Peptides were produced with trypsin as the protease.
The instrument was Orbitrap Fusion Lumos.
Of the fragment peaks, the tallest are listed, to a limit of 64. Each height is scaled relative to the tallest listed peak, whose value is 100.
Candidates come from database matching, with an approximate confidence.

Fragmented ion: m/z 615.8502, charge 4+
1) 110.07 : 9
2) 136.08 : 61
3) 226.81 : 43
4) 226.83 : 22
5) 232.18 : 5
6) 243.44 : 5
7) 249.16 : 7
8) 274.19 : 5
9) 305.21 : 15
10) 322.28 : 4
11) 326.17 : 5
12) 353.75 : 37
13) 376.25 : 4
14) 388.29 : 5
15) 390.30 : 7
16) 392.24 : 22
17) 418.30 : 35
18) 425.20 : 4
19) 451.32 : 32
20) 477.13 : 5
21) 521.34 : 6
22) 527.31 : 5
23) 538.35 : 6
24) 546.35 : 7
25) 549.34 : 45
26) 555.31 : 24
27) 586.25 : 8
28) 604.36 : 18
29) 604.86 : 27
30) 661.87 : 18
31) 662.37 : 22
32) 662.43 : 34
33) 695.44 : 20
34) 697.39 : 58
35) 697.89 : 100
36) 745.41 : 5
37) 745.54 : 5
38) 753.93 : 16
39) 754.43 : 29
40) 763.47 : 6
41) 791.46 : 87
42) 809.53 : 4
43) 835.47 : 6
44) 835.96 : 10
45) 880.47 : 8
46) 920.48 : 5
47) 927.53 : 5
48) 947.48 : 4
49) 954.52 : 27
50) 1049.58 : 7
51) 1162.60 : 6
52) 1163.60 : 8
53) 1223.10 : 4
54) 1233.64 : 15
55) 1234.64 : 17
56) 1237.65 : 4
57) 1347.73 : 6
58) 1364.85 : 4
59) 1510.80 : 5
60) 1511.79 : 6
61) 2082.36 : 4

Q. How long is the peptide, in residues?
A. Residues: 15.

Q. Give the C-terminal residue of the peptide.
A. Lysine (K).

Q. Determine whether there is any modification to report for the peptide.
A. Yep: a TMTpro tag on the N-terminus and a TMTpro tag on K15.

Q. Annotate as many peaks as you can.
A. 451.32 (y1) | 695.44 (y3) | 604.36 (y7++) | 661.87 (y8++) | 697.39 (y9++) | 753.93 (y10++) | 835.47 (y11++) | 418.30 (b1) | 549.34 (b2) | 791.46 (b4) | 954.52 (b5) | 390.30 (a1) | 521.34 (a2) | 763.47 (a4) | 136.08 (imm. Y) | 305.21 (cleaved tag) | 604.86 (y7++ iso1) | 662.37 (y8++ iso1)

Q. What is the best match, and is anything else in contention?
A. [TMTpro]-LMLEYIADNERLPFK[TMTpro] (0.99)

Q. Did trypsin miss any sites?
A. 1, namely after R11.

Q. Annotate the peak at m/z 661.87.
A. It is y8++ at m/z 661.87: the last 8 residues (DNERLPFK), charge 2+.

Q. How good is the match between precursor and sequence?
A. The error is -1.1 ppm, given a calculated m/z of 615.8509.

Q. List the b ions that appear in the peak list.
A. b1, b2, b4 and b5.